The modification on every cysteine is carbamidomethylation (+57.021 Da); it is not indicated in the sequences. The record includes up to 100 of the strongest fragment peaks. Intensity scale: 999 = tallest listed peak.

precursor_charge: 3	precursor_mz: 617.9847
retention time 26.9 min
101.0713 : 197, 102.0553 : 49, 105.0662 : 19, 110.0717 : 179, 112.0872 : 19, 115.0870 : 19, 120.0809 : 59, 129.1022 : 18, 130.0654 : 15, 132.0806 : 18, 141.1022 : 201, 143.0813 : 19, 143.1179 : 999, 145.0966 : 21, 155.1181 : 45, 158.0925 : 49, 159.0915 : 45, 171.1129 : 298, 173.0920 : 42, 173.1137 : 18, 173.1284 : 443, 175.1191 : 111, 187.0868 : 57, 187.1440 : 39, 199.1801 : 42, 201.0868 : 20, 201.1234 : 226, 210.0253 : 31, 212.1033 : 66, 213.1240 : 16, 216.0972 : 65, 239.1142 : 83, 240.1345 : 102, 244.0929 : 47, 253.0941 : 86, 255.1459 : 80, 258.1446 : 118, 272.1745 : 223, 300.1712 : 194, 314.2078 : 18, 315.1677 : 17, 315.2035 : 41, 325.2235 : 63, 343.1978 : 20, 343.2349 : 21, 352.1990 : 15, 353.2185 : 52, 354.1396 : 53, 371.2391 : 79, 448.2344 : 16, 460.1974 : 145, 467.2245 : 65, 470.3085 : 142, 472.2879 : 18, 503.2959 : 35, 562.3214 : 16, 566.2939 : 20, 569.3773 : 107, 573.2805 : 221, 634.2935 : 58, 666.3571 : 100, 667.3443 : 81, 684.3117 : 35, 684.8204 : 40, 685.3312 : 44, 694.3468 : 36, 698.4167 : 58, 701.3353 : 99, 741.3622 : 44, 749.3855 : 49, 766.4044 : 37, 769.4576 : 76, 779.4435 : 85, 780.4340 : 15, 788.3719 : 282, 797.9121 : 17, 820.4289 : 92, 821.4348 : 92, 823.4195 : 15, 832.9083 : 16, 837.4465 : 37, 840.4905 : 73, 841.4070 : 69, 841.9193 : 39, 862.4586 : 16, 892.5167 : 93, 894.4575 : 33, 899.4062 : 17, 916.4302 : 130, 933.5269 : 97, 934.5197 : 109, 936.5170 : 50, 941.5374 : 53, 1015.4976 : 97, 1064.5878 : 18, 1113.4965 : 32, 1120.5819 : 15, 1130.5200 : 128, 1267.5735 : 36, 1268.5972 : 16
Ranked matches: {"GLSILTHDVQSQLN[Ammonia-loss]MGR": 0.70}
Peak assignments: 143.12 is a2, 173.13 is LS-CO internal, 171.11 is b2, 788.37 is y7, 201.12 is LS internal, 573.28 is y5, 101.07 is immonium Q, 110.07 is immonium H, 460.20 is y4, 916.43 is y8, 1130.52 is y10, 258.14 is b3, 175.12 is y1, 240.13 is b3-H2O, 701.34 is y6, 1015.50 is y9, 253.09 is HD internal, 239.11 is TH internal, 467.22 is LTHD internal, 216.10 is QS internal, 634.29 is y11(2+), 354.14 is THD internal, 353.22 is b4-H2O, 936.52 is b9, 158.09 is y1-NH3, 741.36 is y13(2+), 684.82 is y12(2+), 837.45 is b8, 1267.57 is y11, 684.31 is y6-NH3, 1113.50 is y10-NH3, 112.09 is immonium R-NH3, 314.21 is LSI internal, 315.17 is VQS internal, 899.41 is y8-NH3, 832.91 is y15-NH3(2+), 352.20 is LTH internal

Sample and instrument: Organism(s): Homo sapiens. GFP-Trap pulldown from HEK293T lysates; SDS-PAGE short run, lanes cut into five bands, in-gel reduction, alkylation and trypsin digestion; nano-LC C18 30-min gradient on Q Exactive, top-10 DDA HCD. Experimental condition: strain: HEK293T; material: cell lysate; genotype: transient expression of GFP-TLNRD1; treatment: GFP-TLNRD1 bait; medium: DMEM with 10% fetal bovine serum; extract: GFP-Trap pulldown. The protease used was trypsin. Spectra from Orbitrap Fusion Lumos, fragmentation method HCD.